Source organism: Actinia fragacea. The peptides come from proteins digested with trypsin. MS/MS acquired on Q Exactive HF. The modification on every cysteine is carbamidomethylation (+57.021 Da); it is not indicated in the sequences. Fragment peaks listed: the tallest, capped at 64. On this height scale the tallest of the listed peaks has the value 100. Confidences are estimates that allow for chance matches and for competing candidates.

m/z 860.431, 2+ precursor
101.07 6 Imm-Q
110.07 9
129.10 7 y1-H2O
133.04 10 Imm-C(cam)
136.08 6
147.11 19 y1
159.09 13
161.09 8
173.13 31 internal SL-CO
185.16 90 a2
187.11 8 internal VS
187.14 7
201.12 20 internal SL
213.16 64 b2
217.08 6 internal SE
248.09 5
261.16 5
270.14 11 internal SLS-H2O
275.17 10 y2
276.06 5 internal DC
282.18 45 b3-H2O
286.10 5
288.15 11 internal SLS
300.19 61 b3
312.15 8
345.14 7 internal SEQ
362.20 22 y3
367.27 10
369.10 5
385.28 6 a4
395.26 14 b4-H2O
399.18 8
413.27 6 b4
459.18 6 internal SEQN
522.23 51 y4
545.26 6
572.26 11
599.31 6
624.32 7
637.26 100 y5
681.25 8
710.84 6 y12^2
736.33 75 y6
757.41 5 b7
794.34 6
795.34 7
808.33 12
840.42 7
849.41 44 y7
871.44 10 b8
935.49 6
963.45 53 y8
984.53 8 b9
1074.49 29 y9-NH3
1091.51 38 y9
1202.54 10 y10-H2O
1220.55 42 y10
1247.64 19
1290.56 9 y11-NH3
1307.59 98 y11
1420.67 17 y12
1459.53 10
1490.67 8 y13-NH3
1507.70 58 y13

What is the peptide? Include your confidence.
LVSLSEQNLVDCSQK
Confidence in the match: almost certain

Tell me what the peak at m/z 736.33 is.
Ion: y6. m/z: 736.33. Corresponds to the last 6 residues (VDCSQK), charge 1+.

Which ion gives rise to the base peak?
m/z 637.26: y5, the last 5 residues (DCSQK), charge 1+.

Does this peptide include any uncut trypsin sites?
It has none.